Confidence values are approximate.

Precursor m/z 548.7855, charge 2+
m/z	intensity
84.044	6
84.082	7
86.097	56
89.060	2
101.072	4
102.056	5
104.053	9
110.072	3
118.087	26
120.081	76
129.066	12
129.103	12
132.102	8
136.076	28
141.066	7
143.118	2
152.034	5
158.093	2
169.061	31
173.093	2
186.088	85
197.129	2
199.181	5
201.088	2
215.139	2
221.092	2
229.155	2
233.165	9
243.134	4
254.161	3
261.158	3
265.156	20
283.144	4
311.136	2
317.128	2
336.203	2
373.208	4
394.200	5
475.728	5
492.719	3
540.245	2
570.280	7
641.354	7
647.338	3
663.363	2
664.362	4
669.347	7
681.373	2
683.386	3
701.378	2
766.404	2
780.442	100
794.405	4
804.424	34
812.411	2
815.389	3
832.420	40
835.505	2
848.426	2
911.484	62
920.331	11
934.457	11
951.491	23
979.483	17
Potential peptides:
1) GQMPRVYFV (prob. 99%)
Modified residues: none
Elemental formula: C51H77N13O12S
Theoretical neutral mass: 1095.5535 Da
Share of listed intensity explained: 73%
Cleavages seen: 7 of 8
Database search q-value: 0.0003
Annotated peaks: immonium Q-NH3 84.04; immonium Q 101.07; immonium M 104.05; y1 118.09; immonium F 120.08; immonium Y 136.08; a2 158.09; b2-NH3 169.06; b2 186.09; int(PR) 254.16; y2 265.16; b3 317.13; b5 570.28; a6 641.35; int(PRVYF) 663.36; b6 669.35; y5 683.39; y6 780.44; a7 804.42; b7-NH3 815.39; b7 832.42; y7 911.48; a8 951.49; b8 979.48

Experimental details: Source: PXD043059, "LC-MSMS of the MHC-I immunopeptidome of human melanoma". Source species: Homo sapiens. Sample conditions: extract: MHC class I immunoprecipitated peptides. These peptides were analyzed without prior protease digestion. Instrument for these spectra: orbitrap.